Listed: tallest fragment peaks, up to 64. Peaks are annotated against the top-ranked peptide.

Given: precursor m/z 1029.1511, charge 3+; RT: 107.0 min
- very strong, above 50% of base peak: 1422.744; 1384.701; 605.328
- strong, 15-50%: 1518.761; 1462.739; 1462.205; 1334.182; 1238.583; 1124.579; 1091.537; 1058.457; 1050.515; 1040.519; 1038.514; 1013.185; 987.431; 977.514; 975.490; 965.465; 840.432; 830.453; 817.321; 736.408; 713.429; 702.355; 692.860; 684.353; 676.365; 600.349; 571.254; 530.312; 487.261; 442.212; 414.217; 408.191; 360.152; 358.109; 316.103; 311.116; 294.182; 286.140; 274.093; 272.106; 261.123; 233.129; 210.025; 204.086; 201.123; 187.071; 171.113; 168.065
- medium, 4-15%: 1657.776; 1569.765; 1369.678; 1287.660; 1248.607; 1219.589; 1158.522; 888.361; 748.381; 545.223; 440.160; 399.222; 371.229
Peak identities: 294.182 y2 +FK; 530.312 y4 +HV; 702.355 y6 +GD; 830.453 y7 +K; 977.514 y8 +F; 1124.579 y9 +F; 1287.660 y10 +Y; 1384.701 y11 +P; 692.860 y11(2+); 1569.765 y13 +GQ; 272.106 b2 +C[Pyro-carbamidomethyl]K; 442.212 b4 +GL; 571.254 b5 +E; 817.321 b7 +MD; 888.361 b8 +A; 987.431 b9 +V; 1058.457 b10 +A; 684.353 y6-H2O; 748.381 y12-NH3(2+); 1462.739 y26-H2O(2+); 311.116 b3-H2O; 414.217 a4; 286.140 int DAV; 371.229 int VAVT; 408.191 int PYF
Likeliest peptide: C[Pyro-carbamidomethyl]KGLEMDAVAVTEEGQPYFFKGDHVFK (moderate)

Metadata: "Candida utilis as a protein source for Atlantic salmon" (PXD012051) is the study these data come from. Sampled organism(s): Salmo salar. Recorded for this sample: material: blood plasma. The digest was prepared with trypsin. MS instrument: Q Exactive.